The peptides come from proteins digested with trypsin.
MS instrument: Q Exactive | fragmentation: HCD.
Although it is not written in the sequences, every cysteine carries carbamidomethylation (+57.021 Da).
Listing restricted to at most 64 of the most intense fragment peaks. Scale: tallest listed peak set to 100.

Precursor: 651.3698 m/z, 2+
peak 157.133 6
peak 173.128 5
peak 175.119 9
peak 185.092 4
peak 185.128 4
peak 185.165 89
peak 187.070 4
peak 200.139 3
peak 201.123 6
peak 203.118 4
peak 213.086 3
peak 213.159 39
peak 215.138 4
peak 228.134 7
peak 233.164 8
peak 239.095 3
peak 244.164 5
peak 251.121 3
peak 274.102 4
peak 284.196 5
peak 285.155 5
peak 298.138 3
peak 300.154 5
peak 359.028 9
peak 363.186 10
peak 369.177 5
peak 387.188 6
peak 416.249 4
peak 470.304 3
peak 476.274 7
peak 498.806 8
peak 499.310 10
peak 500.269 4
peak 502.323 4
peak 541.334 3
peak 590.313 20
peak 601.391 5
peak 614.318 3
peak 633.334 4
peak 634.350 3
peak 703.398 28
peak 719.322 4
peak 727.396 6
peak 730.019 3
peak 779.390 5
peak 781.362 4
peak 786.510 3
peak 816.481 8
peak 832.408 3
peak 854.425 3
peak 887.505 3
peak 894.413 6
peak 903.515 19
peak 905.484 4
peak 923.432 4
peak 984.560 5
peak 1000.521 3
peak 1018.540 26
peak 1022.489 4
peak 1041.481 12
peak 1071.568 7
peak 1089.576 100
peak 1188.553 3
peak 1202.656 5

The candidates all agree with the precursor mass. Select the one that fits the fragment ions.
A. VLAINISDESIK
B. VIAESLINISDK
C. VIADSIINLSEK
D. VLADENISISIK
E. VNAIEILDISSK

The peptide is VIADSIINLSEK (C).

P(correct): 0.99
Fragment annotation: 157.133 = int. IA-CO, 173.128 = int. SI-CO, 185.128 = int. IA, 185.165 = a2, 187.070 = int. AD, 200.139 = int. IN-CO, 201.123 = int. SI, 213.159 = b2, 228.134 = int. IN, 274.102 = int. ADS, 284.196 = b3, 300.154 = int. IAD, 363.186 = y3, 387.188 = int. IADS, 476.274 = y4, 590.313 = y5, 703.398 = y6, 816.481 = y7, 903.515 = y8, 1000.521 = y9-H2O, 1018.540 = y9, 1071.568 = y10-H2O, 1089.576 = y10, 1202.656 = y11